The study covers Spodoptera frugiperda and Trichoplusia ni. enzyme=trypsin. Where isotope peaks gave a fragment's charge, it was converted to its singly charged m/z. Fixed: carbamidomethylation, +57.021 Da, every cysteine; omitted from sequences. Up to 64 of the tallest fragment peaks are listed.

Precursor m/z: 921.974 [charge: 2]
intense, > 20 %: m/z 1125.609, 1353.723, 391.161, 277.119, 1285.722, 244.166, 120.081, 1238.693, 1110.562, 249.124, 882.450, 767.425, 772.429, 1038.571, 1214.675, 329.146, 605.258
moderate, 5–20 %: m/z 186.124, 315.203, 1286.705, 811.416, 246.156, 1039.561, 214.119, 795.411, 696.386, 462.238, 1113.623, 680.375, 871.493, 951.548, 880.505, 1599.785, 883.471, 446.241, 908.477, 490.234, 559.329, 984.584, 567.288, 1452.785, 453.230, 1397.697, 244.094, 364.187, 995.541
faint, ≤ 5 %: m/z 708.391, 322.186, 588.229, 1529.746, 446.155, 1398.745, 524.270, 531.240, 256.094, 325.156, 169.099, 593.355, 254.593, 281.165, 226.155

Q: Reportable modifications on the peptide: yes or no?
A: Negative.

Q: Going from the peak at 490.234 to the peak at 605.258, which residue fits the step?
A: The spacing of 115.024 matches aspartate (D), whose residue mass is 115.027.

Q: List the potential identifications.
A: FENVDISSAIAHLMAPK, probability 99%

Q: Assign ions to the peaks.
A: immonium F 120.081; int. AP 169.099; int. NV-CO 186.124; int. NV 214.119; y2-H2O 226.155; int. EN 244.094; y2 244.166; a2 249.124; b2 277.119; y3 315.203; int. IAH 322.186; int. NVD 329.146; b3 391.161; y4 446.241; int. AHLM 453.230; a4 462.238; b4 490.234; y5 559.329; b5-NH3 588.229; b5 605.258; y6 696.386; y7 767.425; y8 880.505; y9 951.548; y10 1038.571; y11 1125.609; y12 1238.693; y13 1353.723; b13 1397.697; y14 1452.785; b15 1599.785

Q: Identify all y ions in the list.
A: y2, y3, y4, y5, y6, y7, y8, y9, y10, y11, y12, y13 and y14.

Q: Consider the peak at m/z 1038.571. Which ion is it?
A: m/z: 1038.571 | Ion: y10 | Description: the last 10 residues (SAIAHLMAPK), charge 1+

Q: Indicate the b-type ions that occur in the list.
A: b2, b3, b4, b5, b13 and b15.

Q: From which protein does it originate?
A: FACT complex subunit (LOC113504542, A0A7E5WQQ8, Trichoplusia ni), residues 163 to 179.